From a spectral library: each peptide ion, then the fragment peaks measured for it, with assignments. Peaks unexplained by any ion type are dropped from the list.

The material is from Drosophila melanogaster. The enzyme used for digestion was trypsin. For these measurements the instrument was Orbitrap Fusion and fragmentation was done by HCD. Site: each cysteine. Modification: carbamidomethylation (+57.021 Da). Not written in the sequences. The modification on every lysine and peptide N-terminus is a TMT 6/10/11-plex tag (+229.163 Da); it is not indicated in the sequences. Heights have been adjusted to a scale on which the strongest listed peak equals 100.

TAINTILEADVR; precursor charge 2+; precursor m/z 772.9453
mass=158.092; intensity=5; label=y1-NH3
mass=175.119; intensity=25; label=y1
mass=230.170; intensity=38; label=whole tag
mass=257.160; intensity=5; label=y2-NH3
mass=274.187; intensity=100; label=y2
mass=303.223; intensity=5; label=a1
mass=331.217; intensity=11; label=b1
mass=374.260; intensity=4; label=a2
mass=402.254; intensity=16; label=b2
mass=460.251; intensity=5; label=y4
mass=487.345; intensity=4; label=a3
mass=515.338; intensity=10; label=b3
mass=629.381; intensity=14; label=b4
mass=730.429; intensity=21; label=b5
mass=815.519; intensity=4; label=a6
mass=843.514; intensity=11; label=b6
mass=956.597; intensity=5; label=b7
mass=1030.551; intensity=6; label=y9
mass=1085.631; intensity=6; label=b8
mass=1143.632; intensity=5; label=y10
mass=1214.669; intensity=6; label=y11
mass=1271.701; intensity=10; label=b10
Certainty: secure

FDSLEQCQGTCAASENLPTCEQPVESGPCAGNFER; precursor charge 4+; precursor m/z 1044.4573
mass=133.043; intensity=47; label=immonium C(cam)
mass=169.133; intensity=40; label=internal-PV-CO
mass=175.119; intensity=28; label=y1
mass=197.128; intensity=19; label=internal-PV
mass=230.170; intensity=22; label=whole tag
mass=262.085; intensity=17; label=internal-TC
mass=272.069; intensity=14; label=internal-CE-H2O
mass=289.096; intensity=20; label=internal-QC
mass=290.080; intensity=19; label=internal-CE
mass=326.171; intensity=13; label=internal-PVE
mass=331.124; intensity=15; label=internal-SEN
mass=341.127; intensity=19; label=internal-PTC-H2O
mass=359.138; intensity=13; label=internal-PTC
mass=418.139; intensity=22; label=internal-EQC
mass=488.180; intensity=26; label=internal-PTCE
mass=492.266; intensity=31; label=b2
mass=579.298; intensity=34; label=b3
mass=616.239; intensity=40; label=internal-PTCEQ
mass=622.294; intensity=30; label=y5
mass=664.387; intensity=15; label=a4
mass=692.381; intensity=64; label=b4
mass=693.330; intensity=20; label=y6
mass=793.428; intensity=11; label=a5
mass=821.424; intensity=100; label=b5
mass=921.487; intensity=12; label=a6
mass=931.463; intensity=12; label=b6-H2O
mass=949.482; intensity=87; label=b6
mass=950.413; intensity=38; label=y8
mass=1007.435; intensity=49; label=y9
mass=1081.518; intensity=13; label=a7
mass=1094.467; intensity=67; label=y10
mass=1109.513; intensity=34; label=b7
mass=1223.509; intensity=47; label=y11
mass=1237.571; intensity=30; label=b8
mass=1294.593; intensity=11; label=b9
mass=1322.577; intensity=14; label=y12
mass=1419.631; intensity=97; label=y13
Certainty: secure